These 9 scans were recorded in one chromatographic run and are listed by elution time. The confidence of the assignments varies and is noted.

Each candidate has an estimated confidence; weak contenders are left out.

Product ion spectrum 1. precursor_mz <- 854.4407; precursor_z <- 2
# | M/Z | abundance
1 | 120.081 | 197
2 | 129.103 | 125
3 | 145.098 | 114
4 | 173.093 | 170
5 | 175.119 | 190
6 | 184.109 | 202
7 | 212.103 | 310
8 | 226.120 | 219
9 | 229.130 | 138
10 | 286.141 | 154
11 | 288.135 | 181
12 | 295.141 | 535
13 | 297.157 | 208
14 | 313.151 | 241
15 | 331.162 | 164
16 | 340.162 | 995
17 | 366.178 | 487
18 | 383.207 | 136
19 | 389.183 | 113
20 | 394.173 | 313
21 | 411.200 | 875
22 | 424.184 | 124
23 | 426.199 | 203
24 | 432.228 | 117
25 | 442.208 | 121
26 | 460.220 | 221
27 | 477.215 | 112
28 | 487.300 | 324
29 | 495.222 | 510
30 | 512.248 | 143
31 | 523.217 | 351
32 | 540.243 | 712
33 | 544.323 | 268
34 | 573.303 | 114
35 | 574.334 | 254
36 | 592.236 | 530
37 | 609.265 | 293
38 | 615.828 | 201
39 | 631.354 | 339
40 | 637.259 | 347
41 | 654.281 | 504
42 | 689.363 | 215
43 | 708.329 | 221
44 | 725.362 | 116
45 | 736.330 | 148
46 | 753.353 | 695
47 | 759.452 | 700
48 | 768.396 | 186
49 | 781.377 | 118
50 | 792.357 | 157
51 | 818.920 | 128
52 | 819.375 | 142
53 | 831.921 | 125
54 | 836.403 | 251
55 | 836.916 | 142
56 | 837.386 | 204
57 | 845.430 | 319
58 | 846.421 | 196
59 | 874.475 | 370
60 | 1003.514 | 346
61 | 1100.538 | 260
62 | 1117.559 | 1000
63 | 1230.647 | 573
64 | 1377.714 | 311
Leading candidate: ATGTFLNEDK[Carbamidomethyl]SPSRK [0.65]
Observed mass: 1706.867 Da
Peak assignments:
  1117.559 y9
  759.452 y6
  1230.647 y10
  874.475 y7
  1003.514 y8
  487.300 y4
  845.430 precursor-18^2
  1377.714 y11
  212.103 b3-18
  1100.538 y9-17
  574.334 y5
  313.151 b4-18
  460.220 b5-18
  689.363 y11^2
  615.828 y10^2
  120.081 imm F
  768.396 y13^2
  173.093 b2
  331.162 b4
  818.920 y14^2
  129.103 y1-18
  573.303 b6-18
  145.098 a2

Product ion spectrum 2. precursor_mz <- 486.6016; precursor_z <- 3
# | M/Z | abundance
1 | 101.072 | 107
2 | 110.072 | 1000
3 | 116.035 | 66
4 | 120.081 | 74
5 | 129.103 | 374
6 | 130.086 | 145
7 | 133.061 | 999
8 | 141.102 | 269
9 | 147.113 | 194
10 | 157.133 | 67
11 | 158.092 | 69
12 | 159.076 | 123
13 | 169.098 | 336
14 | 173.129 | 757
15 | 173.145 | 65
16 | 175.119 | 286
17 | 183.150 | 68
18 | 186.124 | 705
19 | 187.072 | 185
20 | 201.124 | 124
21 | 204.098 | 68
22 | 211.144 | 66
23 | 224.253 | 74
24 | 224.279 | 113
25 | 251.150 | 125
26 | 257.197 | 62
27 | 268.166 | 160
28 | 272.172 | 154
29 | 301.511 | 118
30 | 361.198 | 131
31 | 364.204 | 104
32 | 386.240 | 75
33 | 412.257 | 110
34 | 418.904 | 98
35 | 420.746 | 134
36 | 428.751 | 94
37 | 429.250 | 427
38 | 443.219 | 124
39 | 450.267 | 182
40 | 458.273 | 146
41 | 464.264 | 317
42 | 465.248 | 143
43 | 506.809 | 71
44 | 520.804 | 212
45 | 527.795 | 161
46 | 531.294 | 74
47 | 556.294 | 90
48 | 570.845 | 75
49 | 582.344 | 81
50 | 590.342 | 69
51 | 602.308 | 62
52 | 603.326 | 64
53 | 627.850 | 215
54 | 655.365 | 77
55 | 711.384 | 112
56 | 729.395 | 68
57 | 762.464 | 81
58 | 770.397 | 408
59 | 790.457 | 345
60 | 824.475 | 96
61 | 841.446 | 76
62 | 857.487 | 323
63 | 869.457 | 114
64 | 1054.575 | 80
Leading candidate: [Carbamidomethyl]-TVKVPAHHLVDAN [0.45]; or TVK[Carbamidomethyl]VPAHHLVDAN [0.30]
Observed mass: 1456.783 Da
Peak assignments, taking the likeliest candidate:
  110.072 imm H
  133.061 y1
  790.457 b7
  464.264 b8^2
  627.850 b11^2
  520.804 b9^2
  187.072 y2-17
  268.166 internal VPA
  465.248 internal HLVD
  159.076 b1
  762.464 a7
  655.365 internal PAHHLV
  386.240 b3
  729.395 precursor^2
  204.098 y2
  116.035 y1-17

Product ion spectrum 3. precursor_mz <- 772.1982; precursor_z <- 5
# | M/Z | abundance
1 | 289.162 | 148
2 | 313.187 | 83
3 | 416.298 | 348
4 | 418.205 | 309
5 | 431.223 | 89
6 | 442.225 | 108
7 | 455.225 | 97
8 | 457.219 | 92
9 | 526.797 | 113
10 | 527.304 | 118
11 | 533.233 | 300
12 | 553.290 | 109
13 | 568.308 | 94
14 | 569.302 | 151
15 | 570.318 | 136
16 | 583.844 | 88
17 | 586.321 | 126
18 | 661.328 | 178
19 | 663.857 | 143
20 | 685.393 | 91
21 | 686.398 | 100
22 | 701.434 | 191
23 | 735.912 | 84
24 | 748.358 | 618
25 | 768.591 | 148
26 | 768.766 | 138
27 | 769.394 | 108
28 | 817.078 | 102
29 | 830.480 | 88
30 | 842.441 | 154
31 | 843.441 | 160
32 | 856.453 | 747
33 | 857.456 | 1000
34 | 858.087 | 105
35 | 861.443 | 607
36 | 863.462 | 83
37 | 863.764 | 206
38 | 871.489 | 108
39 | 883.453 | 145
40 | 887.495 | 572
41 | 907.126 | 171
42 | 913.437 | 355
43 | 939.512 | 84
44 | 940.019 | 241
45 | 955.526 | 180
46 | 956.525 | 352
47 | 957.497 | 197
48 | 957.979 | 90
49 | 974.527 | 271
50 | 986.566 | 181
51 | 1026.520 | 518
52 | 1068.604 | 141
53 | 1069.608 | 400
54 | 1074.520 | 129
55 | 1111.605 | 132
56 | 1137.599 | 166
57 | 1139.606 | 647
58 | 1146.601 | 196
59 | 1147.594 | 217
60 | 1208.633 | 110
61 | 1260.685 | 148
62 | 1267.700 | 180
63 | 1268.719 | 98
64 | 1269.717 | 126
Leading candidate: EDVERGQVIIKPGSVTPHTEFEAQAYILSKDEGGR via the M+1 peak [0.90]
PTMs: none
Observed mass: 3855.955 Da (M+1 peak)
Peak assignments:
  1139.606 b10
  748.358 y7
  861.443 y8
  1026.520 b9
  913.437 b8
  956.525 y9-18
  418.205 y4
  533.233 y5
  974.527 y9
  863.764 y24^3
  957.497 y9-17
  1267.700 b11
  661.328 y6
  907.126 b25^3
  1137.599 y10
  843.441 y8-18
  569.302 y10^2
  768.591 precursor-17^5
  289.162 y3
  883.453 b24^3
  1111.605 a10
  1074.520 y19^2
  1208.633 y11
  817.078 b22^3
  457.219 b8^2
  431.223 y8^2

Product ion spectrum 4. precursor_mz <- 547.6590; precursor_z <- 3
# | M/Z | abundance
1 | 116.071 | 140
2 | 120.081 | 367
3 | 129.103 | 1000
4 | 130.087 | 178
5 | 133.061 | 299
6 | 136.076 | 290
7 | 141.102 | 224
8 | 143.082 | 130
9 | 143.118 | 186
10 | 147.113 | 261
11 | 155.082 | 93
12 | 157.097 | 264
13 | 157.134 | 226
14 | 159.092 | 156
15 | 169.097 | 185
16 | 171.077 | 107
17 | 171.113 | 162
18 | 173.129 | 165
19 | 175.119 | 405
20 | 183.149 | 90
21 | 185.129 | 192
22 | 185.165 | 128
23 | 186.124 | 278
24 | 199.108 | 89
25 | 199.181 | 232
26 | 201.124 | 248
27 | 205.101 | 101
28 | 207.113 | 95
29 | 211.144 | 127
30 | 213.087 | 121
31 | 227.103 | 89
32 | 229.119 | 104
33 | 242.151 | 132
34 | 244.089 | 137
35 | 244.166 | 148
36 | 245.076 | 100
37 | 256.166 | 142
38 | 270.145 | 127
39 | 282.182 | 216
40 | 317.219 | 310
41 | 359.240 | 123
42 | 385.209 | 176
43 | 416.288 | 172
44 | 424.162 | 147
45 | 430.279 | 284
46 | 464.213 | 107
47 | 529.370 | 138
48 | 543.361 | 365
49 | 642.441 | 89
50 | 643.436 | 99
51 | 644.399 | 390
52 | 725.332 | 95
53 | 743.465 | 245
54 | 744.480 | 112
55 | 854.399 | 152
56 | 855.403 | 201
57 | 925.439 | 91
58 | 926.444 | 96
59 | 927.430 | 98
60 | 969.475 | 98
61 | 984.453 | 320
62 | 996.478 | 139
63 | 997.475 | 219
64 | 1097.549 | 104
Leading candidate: GVLK[Carbamidomethyl]VNETVDIVGIK [0.50]; or [Carbamidomethyl]-GVLKVNETVDIVGIK [0.10]; or GVLKVNE[Carbamidomethyl]TVDIVGIK [0.10]
Observed mass: 1639.955 Da
Peak assignments, taking the likeliest candidate:
  129.103 a2
  644.399 y6
  317.219 y3
  157.097 b2
  147.113 y1
  743.465 y7
  130.087 y1-17
  385.209 internal DIVG
  416.288 y4
  529.370 y5

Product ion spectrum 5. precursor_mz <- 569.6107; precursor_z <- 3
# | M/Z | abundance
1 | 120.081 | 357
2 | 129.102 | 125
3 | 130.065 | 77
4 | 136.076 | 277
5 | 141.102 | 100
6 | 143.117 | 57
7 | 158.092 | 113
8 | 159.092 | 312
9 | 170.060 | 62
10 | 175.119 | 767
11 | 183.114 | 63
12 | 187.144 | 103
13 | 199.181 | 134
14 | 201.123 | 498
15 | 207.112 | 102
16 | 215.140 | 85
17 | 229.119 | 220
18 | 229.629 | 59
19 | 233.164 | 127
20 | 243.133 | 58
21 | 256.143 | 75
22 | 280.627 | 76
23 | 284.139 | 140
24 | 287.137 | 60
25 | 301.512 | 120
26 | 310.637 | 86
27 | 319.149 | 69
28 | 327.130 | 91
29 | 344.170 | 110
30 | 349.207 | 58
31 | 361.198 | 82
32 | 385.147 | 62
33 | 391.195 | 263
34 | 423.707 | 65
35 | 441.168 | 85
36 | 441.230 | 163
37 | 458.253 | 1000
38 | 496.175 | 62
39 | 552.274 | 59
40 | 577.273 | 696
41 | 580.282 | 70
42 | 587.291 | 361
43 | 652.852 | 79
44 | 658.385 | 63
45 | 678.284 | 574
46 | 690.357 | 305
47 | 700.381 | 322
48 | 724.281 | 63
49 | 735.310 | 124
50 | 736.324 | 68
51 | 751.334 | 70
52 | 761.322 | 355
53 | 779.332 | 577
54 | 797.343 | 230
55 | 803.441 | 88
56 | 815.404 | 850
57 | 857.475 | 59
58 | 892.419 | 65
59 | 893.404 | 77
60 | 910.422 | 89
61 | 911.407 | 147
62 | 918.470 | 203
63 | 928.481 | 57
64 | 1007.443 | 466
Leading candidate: SFRDGDTIDVE[Methyl]PWR [0.50]
Observed mass: 1705.810 Da
Peak assignments:
  458.253 y3
  815.404 y6
  175.119 y1
  779.332 b7
  678.284 b6
  201.123 internal ID-28
  1007.443 b9
  120.081 imm F
  761.322 b7-18
  700.381 y5
  159.092 imm W
  229.119 internal ID
  284.139 internal PW
  158.092 y1-17
  344.170 y2-17
  187.144 internal TI-28
  207.112 a2
  215.140 internal TI
  361.198 y2
  256.143 internal PW-28
  751.334 a7
  892.419 b8
  229.629 y3^2
  243.133 internal VE[Methyl]
  928.481 y7

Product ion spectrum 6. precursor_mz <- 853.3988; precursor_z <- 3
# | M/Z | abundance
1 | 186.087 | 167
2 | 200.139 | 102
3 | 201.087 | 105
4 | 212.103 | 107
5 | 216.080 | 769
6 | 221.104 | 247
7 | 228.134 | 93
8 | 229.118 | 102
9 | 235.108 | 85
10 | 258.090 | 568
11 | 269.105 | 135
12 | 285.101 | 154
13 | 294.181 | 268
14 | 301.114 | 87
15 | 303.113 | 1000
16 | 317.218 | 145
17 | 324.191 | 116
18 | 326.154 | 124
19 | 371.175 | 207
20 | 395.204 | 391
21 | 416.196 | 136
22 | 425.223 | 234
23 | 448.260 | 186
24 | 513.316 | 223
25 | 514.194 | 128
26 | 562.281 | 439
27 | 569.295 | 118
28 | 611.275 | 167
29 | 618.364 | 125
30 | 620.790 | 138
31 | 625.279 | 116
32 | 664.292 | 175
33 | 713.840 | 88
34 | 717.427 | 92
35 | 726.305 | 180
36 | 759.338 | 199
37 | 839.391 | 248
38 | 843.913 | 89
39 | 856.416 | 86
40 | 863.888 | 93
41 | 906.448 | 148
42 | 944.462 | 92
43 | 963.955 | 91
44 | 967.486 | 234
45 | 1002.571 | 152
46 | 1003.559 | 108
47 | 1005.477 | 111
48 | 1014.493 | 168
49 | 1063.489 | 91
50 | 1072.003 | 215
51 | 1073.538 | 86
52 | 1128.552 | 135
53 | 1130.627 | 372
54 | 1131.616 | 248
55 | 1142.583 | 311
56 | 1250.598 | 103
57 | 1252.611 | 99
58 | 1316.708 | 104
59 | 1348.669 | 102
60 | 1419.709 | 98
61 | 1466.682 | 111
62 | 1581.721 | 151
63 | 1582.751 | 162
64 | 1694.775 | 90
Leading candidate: [Carbamidomethyl]-MNLDTDTQYAFTRPVADHMFK [0.65]; or M[Carbamidomethyl]NLDTDTQYAFTRPVADHMFK [0.10]
Observed mass: 2557.175 Da
Peak assignments, taking the likeliest candidate:
  303.113 b2
  562.281 y4
  294.181 y2
  425.223 y3
  1072.003 y18^2
  1014.493 y17^2
  285.101 b2-18
  906.448 y15^2
  416.196 b3
  1128.552 y19^2
  514.194 b4-17
  1005.477 y17-18^2
  1348.669 y11
  1419.709 y12
  944.462 y8
  1063.489 y18-17^2
  963.955 y16^2
  1694.775 b14-17

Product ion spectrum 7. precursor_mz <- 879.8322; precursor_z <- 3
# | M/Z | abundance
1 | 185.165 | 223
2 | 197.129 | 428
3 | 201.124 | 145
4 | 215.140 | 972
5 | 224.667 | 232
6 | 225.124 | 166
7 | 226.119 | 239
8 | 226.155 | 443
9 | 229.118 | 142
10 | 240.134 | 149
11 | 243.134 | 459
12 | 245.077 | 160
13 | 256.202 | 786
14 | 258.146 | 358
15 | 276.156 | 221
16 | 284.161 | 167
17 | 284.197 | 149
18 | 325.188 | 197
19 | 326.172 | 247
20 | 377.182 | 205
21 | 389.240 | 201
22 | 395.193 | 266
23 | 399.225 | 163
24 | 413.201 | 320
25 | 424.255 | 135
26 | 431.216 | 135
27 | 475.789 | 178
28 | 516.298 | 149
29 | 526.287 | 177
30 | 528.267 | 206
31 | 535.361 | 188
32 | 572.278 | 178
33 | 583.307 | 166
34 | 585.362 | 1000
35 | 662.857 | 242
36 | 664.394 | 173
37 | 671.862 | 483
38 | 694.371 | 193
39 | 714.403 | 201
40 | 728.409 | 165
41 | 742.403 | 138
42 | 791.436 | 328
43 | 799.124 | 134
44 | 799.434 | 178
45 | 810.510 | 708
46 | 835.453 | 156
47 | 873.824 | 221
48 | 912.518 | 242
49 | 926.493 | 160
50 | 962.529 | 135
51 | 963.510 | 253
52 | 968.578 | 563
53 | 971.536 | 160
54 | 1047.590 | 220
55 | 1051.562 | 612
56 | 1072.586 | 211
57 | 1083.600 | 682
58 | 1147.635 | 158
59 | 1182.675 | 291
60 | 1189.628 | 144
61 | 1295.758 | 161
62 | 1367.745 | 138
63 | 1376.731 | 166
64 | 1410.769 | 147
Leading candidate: ELTSLGLKEAK[Carbamidomethyl]DLVDGTPKPVLEK [0.45]; or ELTSLGLK[Carbamidomethyl]EAKDLVDGTPKPVLEK [0.20]
Observed mass: 2636.475 Da
Peak assignments, taking the likeliest candidate:
  585.362 y5
  215.140 a2
  810.510 y7
  1083.600 y10
  968.578 y9
  671.862 b12^2
  243.134 b2
  226.155 internal PK
  197.129 internal PV
  258.146 y2-18
  413.201 b4-18
  1182.675 y11
  326.172 b3-18
  662.857 b12-18^2
  276.156 y2
  873.824 precursor-18^3
  1047.590 y19^2
  389.240 y3
  714.403 b7
  535.361 internal PKPVL
  475.789 y9-18^2
  526.287 b5-18
  225.124 b2-18
  583.307 b6-18
  728.409 b13^2
  1295.758 y12
  971.536 b9
  835.453 b15^2
  284.197 internal LGL
  1410.769 y13
  201.124 internal SL
  229.118 internal DL
  962.529 y17^2
  424.255 internal TPKP
  431.216 b4
  799.124 y22^3

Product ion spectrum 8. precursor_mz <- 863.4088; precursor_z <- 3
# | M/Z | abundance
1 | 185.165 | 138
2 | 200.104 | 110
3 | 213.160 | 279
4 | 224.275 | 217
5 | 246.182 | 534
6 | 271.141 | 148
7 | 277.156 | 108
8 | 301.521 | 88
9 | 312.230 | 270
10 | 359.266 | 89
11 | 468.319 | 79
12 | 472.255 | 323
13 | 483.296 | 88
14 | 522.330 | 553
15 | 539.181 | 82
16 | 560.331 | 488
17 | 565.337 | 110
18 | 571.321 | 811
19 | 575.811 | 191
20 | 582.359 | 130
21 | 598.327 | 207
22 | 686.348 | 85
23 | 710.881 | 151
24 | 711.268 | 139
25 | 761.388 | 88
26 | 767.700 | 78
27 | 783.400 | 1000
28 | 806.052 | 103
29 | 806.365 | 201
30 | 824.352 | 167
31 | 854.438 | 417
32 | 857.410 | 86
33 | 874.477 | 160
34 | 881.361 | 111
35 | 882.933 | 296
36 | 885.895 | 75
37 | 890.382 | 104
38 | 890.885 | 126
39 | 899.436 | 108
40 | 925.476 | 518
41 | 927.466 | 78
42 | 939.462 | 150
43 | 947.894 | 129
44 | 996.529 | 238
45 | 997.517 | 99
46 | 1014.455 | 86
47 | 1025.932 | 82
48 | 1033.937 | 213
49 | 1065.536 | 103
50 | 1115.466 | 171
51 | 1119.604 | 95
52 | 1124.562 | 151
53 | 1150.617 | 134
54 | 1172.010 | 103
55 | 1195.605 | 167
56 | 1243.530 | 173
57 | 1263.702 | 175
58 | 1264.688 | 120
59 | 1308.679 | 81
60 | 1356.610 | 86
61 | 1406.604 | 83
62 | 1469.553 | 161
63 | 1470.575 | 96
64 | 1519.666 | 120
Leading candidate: ATN[Deamidated]GDNHLGGDDWDQRVVDYLVK [0.75]; or ATNGDN[Deamidated]HLGGDDWDQRVVDYLVK [0.15]
Observed mass: 2587.205 Da
Peak assignments, taking the likeliest candidate:
  522.330 y4
  246.182 y2
  560.331 y9^2
  854.438 y14^2
  882.933 y15^2
  1033.937 b19^2
  1115.466 b20^2
  824.352 b8
  1469.553 b14
  710.881 y11^2
  939.462 y16^2
  711.268 b7
  881.361 b9
  1172.010 b21^2
  359.266 y3
  857.410 precursor-18^3
  767.700 y20^3

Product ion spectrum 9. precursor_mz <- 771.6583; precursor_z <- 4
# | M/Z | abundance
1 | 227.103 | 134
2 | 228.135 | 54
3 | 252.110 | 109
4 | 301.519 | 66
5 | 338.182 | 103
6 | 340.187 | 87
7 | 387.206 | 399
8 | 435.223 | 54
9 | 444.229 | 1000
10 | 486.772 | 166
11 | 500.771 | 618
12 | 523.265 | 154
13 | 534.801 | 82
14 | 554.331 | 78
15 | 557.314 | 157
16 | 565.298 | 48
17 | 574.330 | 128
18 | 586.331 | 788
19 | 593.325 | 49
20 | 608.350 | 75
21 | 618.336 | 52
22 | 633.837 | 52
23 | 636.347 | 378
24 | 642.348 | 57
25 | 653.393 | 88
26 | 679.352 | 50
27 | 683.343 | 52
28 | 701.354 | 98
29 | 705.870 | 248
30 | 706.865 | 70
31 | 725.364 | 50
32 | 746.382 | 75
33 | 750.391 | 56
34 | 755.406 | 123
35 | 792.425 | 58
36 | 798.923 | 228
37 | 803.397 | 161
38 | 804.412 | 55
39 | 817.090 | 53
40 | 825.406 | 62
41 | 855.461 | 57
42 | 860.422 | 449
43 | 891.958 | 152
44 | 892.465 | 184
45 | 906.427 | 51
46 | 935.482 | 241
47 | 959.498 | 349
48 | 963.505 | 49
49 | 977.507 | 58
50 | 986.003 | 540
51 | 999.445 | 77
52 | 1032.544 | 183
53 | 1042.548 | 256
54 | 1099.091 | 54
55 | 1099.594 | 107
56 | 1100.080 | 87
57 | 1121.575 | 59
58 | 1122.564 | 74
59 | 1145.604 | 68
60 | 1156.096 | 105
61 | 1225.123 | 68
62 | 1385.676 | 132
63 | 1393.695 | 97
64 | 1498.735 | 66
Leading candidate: HAGGTVIHNLITSWSVPEVVREN[Deamidated]GGTPVR [0.90]
PTMs: deamidation on N23
Observed mass: 3082.604 Da
Peak assignments:
  444.229 b9^2
  586.331 y6
  500.771 b10^2
  986.003 y18^2
  387.206 b8^2
  636.347 b7
  1042.548 y19^2
  705.870 y13^2
  935.482 y17^2
  798.923 y15^2
  892.465 y16^2 13C
  557.314 b11^2
  523.265 b6
  891.958 y16^2
  227.103 internal PE
  755.406 y14^2
  252.110 internal HN
  1099.594 y20^2 13C
  1156.096 y21^2
  701.354 y7
  1393.695 y13-17
  608.350 a7
  642.348 b13-18^2
  1099.091 y20^2
  228.135 y4-17^2
  435.223 b9-18^2
  618.336 b7-18
  683.343 y7-18

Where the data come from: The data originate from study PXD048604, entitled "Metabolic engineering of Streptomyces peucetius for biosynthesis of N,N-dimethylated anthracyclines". Sample species: Streptomyces peucetius subsp. caesius. The sample was digested using trypsin. Instrument: Q Exactive HF; fragmentation: HCD.